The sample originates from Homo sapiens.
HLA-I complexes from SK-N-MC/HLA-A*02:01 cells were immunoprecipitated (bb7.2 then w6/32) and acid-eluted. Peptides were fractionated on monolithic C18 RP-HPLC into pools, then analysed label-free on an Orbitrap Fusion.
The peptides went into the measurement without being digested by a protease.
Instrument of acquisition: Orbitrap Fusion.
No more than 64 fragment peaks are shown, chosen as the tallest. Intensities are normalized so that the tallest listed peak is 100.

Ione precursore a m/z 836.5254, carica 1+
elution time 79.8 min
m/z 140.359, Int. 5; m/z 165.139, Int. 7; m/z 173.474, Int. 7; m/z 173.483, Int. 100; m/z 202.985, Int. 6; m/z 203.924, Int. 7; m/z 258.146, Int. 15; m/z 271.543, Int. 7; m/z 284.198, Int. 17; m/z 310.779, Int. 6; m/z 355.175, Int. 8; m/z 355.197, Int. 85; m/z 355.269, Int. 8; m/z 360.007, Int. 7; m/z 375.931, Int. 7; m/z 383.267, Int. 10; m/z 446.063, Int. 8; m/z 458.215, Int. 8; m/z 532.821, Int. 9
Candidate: GLLVVPPAA - 99%
Mods: none
Formula: C40H69N9O10
Mass error: +1.7 ppm
Intensity explained: 41%
Cleavages seen: 4 of 8
Organism: Homo sapiens
Neutral mass: 835.518 Da
Order taken from the database: G1-L3, P7-A9
Fragment matches:
m/z 140.359, Int. 5 "?"; m/z 165.139, Int. 7 "?"; m/z 173.474, Int. 7 "?"; m/z 173.483, Int. 100 "?"; m/z 202.985, Int. 6 "?"; m/z 203.924, Int. 7 "?"; m/z 258.146, Int. 15 "y3"; m/z 271.543, Int. 7 "?"; m/z 284.198, Int. 17 "b3"; m/z 310.779, Int. 6 "?"; m/z 355.175, Int. 8 "?"; m/z 355.197, Int. 85 "y4"; m/z 355.269, Int. 8 "a4"; m/z 360.007, Int. 7 "?"; m/z 375.931, Int. 7 "?"; m/z 383.267, Int. 10 "b4"; m/z 446.063, Int. 8 "?"; m/z 458.215, Int. 8 "?"; m/z 532.821, Int. 9 "?"